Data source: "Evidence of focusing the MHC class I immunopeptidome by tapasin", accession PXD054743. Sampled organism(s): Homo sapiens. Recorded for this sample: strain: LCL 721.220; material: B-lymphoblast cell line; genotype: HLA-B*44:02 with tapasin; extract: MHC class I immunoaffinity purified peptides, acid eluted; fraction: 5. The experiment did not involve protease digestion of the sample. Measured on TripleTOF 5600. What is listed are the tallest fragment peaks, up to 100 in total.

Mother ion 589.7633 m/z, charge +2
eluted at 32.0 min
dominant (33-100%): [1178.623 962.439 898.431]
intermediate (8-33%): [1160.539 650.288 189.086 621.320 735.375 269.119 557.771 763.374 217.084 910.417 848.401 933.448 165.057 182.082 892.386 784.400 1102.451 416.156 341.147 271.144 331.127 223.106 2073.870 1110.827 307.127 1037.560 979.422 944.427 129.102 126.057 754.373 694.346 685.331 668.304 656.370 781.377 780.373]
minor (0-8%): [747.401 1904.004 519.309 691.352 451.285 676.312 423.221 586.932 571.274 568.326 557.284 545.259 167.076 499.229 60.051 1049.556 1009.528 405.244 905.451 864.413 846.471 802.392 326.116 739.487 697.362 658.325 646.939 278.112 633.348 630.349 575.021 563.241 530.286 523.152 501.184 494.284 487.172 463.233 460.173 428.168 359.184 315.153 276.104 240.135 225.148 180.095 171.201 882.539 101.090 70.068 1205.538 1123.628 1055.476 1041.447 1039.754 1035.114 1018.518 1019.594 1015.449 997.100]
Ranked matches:
- SENYRIM(ox)SY 99%
Modifications: oxidation on M7
Chemical formula: C50H75N13O18S
Mass error: +4.0 ppm
Share of listed intensity explained: 32%
Backbone bonds with an ion: 7 of 8
Organism: Homo sapiens
Observed mass: 1177.512 Da
Order taken from the database: S1-E2
Peak labels:
- y1+, 182.082
- a2+, 189.086
- b2+, 217.084
- b3+, 331.127
- y3+, 416.156
- b8++, 499.229
- b5+, 650.288
- y5-NH3+, 668.304
- y5+, 685.331
- b6+, 763.374
- y6-CH4SO+, 784.400
- y6+, 848.401
- b7-H2O+, 892.386
- b7+, 910.417
- b8-CH4SO+, 933.448
- y7-H2O+, 944.427
- y7+, 962.439
- b8-H2O+, 979.422